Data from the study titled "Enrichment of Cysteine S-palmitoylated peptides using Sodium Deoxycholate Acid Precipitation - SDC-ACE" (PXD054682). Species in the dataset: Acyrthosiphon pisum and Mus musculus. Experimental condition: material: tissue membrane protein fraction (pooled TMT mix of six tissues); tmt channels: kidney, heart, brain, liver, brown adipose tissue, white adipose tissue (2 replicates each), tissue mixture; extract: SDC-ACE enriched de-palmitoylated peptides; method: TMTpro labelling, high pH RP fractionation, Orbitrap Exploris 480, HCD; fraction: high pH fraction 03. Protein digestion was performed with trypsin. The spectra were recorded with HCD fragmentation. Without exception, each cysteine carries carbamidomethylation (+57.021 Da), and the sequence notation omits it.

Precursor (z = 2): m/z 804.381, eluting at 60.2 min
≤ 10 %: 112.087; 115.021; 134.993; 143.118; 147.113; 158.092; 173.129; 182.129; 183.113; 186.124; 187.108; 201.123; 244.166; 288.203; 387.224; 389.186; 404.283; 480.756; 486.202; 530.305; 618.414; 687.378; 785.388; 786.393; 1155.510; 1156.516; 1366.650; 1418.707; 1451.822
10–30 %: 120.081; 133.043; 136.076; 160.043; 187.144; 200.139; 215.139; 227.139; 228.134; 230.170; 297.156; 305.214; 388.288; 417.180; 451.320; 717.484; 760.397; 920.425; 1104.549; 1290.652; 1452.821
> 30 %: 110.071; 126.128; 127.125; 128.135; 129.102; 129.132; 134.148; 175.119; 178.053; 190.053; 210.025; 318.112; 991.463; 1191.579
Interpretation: [Acetyl]-M[Oxidation]QVSIACTEQNLR
Assignment confidence: very strong
Could also be: n/a
Elemental formula: C64H110N20O24S2
Explained intensity: 28%
From protein: Potassium voltage-gated channel, shaker-related subfamily, beta member 3 (Kcnab3, Q8VD73)
Position in protein: 1-13
Precursor neutral mass: 1606.747 Da
Residues the ladder does not order: T8-E9, Q10-N11
Identified fragments:
- imm(R-NH3), 112.087
- imm(C(cam)), 133.043
- y1-NH3, 158.092
- y1, 175.119
- b1, 190.053
- y2, 288.203
- b2, 318.112
- a3, 389.186
- b3, 417.180
- b4-H2O, 486.202
- y4, 530.305
- y6, 760.397
- y7, 920.425
- y8, 991.463
- y9, 1104.549
- y10, 1191.579
- y11, 1290.652
- y12, 1418.707